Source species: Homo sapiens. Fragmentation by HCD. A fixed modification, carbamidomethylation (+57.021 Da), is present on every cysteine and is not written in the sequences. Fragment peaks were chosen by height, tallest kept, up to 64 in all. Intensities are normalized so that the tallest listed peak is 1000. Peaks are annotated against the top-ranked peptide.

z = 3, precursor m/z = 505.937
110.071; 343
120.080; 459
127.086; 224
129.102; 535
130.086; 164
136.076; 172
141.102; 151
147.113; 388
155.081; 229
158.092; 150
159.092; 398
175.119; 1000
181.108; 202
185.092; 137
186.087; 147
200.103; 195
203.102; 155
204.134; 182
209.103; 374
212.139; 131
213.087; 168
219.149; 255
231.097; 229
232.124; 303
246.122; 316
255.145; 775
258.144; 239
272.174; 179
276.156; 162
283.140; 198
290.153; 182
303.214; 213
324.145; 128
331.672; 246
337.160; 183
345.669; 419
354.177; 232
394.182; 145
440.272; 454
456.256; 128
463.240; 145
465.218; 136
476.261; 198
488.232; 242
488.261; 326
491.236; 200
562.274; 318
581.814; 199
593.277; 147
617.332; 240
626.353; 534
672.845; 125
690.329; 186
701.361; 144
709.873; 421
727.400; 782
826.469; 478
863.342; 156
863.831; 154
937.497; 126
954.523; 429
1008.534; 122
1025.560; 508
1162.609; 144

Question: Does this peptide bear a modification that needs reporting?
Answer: No reportable modification.

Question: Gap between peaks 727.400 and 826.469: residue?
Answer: Gap: 99.069 | Match: valine (V) | Residue mass: 99.068

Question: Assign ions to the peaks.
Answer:
* 110.071 = imm(H)
* 127.086 = a2
* 155.081 = b2
* 158.092 = y1-NH3
* 159.092 = imm(W)
* 175.119 = y1
* 181.108 = internal-AH-CO
* 186.087 = internal-GQ
* 200.103 = internal-QA
* 209.103 = internal-AH
* 246.122 = b5++
* 255.145 = a3
* 283.140 = b3
* 303.214 = y2
* 324.145 = internal-WH
* 337.160 = b7-NH3++
* 345.669 = b7++
* 354.177 = b4
* 394.182 = internal-GQAH
* 440.272 = y3
* 463.240 = a5
* 491.236 = b5
* 562.274 = b6
* 581.814 = y9++
* 617.332 = y10++
* 626.353 = y4
* 672.845 = y11-NH3++
* 690.329 = b7
* 701.361 = y12-NH3++
* 709.873 = y12++
* 727.400 = y5
* 826.469 = y6
* 937.497 = y7-NH3
* 954.523 = y7
* 1008.534 = y8-NH3
* 1025.560 = y8

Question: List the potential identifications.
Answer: PGQAHAQVTWHKR 99%

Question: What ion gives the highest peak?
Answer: m/z 175.119 = y1; the last residue (R), charge 1+.